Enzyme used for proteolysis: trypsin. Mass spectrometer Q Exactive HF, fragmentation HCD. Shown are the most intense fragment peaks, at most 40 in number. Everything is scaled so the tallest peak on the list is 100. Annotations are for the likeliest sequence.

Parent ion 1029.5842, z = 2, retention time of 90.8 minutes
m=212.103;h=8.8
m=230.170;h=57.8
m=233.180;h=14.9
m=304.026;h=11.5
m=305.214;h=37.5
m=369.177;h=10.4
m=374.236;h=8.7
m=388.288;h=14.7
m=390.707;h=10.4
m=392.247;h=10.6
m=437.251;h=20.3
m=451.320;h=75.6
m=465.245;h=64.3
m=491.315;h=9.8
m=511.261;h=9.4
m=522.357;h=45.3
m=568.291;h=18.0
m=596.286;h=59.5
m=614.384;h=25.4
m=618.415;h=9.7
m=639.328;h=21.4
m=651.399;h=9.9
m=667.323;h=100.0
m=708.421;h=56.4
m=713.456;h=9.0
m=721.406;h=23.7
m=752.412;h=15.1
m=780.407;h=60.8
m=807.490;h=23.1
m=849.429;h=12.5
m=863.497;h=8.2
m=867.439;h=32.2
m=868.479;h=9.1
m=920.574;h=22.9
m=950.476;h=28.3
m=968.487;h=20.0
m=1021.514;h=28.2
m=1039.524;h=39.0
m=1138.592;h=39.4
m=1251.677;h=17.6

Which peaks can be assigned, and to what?
451.320: y1+ +K[TMTpro]
522.357: y2+ +A
651.399: y3+ +E
708.421: y4+ +G
807.490: y5+ +V
920.574: y6+ +L
465.245: b1+ +[TMTpro]-C[Carbamidomethyl]
596.286: b2+ +M
667.323: b3+ +A
780.407: b4+ +L
867.439: b5+ +S
968.487: b6+ +T
1039.524: b7+ +A
1138.592: b8+ +V
1251.677: b9+ +L
849.429: b5-H2O+
950.476: b6-H2O+
1021.514: b7-H2O+
437.251: a1+
568.291: a2+
639.328: a3+
752.412: a4+
305.214: tag ion

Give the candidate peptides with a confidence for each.
[TMTpro]-C[Carbamidomethyl]MALSTAVLVGEAK[TMTpro] (99%)

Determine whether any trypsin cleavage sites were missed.
No missed cleavages.

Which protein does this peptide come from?
Methylmalonate-semialdehyde/malonate-semialdehyde dehydrogenase [acylating], mitochondrial (Aldh6a1, Q02253), residues 317 to 330.